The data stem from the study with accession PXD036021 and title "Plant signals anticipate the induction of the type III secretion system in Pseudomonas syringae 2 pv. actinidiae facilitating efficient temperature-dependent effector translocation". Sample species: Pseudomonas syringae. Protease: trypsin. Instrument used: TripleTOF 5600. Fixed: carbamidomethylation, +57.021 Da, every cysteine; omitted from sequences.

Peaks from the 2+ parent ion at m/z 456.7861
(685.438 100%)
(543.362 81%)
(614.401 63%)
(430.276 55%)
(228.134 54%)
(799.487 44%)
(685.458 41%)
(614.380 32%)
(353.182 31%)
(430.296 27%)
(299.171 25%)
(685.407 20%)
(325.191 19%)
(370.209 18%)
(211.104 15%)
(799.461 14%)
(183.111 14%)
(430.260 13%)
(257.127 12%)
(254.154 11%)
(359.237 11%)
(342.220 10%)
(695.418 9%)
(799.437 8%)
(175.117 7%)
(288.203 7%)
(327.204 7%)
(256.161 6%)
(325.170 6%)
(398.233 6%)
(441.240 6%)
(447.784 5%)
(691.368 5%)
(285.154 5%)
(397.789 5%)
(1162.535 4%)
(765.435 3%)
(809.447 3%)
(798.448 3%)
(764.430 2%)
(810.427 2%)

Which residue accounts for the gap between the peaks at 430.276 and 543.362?
That is a gap of 113.086, so it matches leucine or isoleucine (L/I) (residue mass 113.084).

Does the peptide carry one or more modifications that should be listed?
No, nothing to report.

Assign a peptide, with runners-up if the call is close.
LNAAIAAIR
Certainty: 95%
Other possibilities: none close

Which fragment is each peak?
y7 (685.438); y5 (543.362); y6 (614.401); y4 (430.276); b2 (228.134); y8 (799.487); b4-17 (353.182); b3 (299.171); b4 (370.209); b2-17 (211.104); y3 (359.237); y1 (175.117); y2 (288.203); internal AAIA (327.204); p-18(2+) (447.784)

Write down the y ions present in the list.
y1, y2, y3, y4, y5, y6, y7 and y8.

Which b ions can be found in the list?
b2, b3 and b4.

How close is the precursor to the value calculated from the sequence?
With a calculated m/z of 456.7849, the error comes to +2.6 ppm.